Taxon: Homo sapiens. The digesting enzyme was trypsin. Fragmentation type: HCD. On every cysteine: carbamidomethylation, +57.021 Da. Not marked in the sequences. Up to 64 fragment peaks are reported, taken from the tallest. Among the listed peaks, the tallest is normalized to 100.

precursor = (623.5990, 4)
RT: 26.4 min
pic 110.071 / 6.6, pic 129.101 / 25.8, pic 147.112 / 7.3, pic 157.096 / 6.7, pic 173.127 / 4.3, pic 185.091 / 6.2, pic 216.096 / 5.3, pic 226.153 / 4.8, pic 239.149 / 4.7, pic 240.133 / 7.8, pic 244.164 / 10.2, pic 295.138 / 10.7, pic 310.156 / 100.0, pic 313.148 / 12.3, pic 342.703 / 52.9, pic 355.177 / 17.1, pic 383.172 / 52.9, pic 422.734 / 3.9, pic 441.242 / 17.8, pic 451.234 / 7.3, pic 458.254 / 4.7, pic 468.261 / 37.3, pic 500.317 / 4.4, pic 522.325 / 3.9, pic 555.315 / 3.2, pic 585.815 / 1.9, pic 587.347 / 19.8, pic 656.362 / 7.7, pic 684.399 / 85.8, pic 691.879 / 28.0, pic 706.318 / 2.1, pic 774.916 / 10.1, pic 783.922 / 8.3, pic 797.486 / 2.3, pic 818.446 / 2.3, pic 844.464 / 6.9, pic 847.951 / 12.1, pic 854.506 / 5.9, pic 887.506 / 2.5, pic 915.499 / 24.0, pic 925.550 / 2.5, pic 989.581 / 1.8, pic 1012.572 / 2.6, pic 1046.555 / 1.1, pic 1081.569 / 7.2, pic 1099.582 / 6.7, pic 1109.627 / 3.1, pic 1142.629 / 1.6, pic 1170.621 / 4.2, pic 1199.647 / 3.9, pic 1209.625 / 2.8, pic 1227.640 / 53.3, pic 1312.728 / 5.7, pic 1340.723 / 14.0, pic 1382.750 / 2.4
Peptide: LK[Biotin]PPTLIHGQAPSAGLPSQKPK (confidence 0.85)
Mods: biotinylation on K2
Elemental formula: C113H187N31O30S
Calculated mass: 2490.3781 Da
Bond coverage: 13 of 21
Protein match: Ran-binding protein 3 (RANBP3, Q9H6Z4)
Fragment matches: 110.071 -> imm H, 129.101 -> y1-H2O, 147.112 -> y1, 157.096 -> internal-PS-CO, 185.091 -> internal-PS, 216.096 -> internal-SQ, 226.153 -> y2-H2O, 244.164 -> y2, 295.138 -> internal-PSQ-H2O, 313.148 -> internal-PSQ, 342.703 -> y6++, 441.242 -> internal-PSQK, 451.234 -> b2-NH3, 468.261 -> b2, 500.317 -> y4, 522.325 -> internal-PPTLI, 555.315 -> y11++, 587.347 -> y5, 656.362 -> b10++, 684.399 -> y6, 691.879 -> b11++, 774.916 -> b13-H2O++, 783.922 -> b13++, 797.486 -> y7, 847.951 -> b15++, 854.506 -> y8, 989.581 -> b7, 1012.572 -> y10, 1109.627 -> y11, 1382.750 -> b11